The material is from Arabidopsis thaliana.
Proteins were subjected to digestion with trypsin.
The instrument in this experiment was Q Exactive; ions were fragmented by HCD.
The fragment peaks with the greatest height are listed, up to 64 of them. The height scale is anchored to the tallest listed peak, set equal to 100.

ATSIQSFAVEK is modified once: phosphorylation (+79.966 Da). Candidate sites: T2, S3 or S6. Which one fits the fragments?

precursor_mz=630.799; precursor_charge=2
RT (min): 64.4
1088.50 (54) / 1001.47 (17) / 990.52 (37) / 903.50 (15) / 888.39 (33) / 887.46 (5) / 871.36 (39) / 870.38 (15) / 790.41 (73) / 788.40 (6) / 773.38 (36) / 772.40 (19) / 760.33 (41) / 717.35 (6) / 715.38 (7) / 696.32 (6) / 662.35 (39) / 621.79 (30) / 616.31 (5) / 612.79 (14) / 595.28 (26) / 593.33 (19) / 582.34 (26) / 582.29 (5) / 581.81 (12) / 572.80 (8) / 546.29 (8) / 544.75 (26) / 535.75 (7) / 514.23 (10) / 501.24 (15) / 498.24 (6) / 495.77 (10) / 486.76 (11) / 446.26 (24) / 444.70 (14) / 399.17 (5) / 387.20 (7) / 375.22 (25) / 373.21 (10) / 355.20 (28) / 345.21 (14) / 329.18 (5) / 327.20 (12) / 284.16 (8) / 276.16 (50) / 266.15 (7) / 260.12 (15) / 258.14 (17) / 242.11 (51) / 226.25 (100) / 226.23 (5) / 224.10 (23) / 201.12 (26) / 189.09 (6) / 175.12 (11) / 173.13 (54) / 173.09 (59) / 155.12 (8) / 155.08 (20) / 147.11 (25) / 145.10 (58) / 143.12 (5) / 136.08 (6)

site: S6 | peptide: ATSIQS(+79.97)FAVEK. ion(s): y6 at 760.33, y7 at 888.39 and y8 at 1001.47 | fits: S6 | does not fit: S3. b2 at 173.09, y6 at 760.33 and y9 at 1088.50 can be explained by S6 but not by T2.

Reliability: 99%
Ion assignments:
y7-H3PO4 790.41
b2 173.09
a2 145.10
SI-CO internal 173.13
y9 1088.50
b3-H2O 242.11
y2 276.16
y6 760.33
y6-H3PO4 662.35
y7-NH3 871.36
y9-H3PO4 990.52
y7 888.39
precursor-H2O^2+ 621.79
b4-H2O 355.20
y9^2+ 544.75
y10^2+ 595.28
SI internal 201.12
y1 147.11
y3 375.22
y4 446.26
b2-H2O 155.08
y5 593.33
y8 1001.47
y2-H2O 258.14
y8^2+ 501.24
y7-H2O 870.38
y8-H3PO4 903.50
b3 260.12
y7^2+ 444.70
a4 345.21
precursor-H3PO4^2+ 581.81
y9-H3PO4^2+ 495.77
b4 373.21
y10-H3PO4^2+ 546.29
y9-H2O^2+ 535.75
TS internal 189.09
b7-H3PO4 717.35
b8-H3PO4 788.40
SIQ internal 329.18
b9-H3PO4 887.46